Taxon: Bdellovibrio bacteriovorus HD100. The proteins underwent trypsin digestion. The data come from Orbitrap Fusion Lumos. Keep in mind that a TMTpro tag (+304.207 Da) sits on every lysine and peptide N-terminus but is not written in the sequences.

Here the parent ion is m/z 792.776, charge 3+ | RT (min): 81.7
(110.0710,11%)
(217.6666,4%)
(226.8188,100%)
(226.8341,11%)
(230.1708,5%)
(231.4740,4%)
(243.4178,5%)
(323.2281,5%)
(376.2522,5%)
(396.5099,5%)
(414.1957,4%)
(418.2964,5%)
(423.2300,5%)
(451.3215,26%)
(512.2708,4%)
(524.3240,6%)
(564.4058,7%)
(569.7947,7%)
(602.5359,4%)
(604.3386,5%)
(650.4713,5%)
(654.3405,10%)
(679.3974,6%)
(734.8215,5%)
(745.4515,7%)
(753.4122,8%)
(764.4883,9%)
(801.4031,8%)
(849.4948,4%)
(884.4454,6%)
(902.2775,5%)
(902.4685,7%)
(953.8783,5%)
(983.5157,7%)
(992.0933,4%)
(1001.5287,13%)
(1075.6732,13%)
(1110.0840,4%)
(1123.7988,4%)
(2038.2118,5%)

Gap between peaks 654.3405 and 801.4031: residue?
Taking the difference yields 147.0626, in agreement with phenylalanine (F), residue mass 147.0684.

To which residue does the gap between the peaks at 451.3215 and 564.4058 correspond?
The gap equals 113.0843 and corresponds to leucine or isoleucine (L/I), which has a residue mass of 113.0841.

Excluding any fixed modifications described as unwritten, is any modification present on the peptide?
No, none.

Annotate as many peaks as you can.
451.3215 y1, 564.4058 y2, 1075.6732 y7, 654.3405 b3, 801.4031 b4, 902.4685 b5, 1001.5287 b6, 569.7947 b7 2+, 679.3974 y9-H2O 2+, 884.4454 b5-H2O, 983.5157 b6-H2O, 512.2708 internal-PSDLV, 110.0710 immonium H

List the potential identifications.
DYAFTVHYPSDLVLK, confident, 99%

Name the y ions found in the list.
y1, y2 and y7.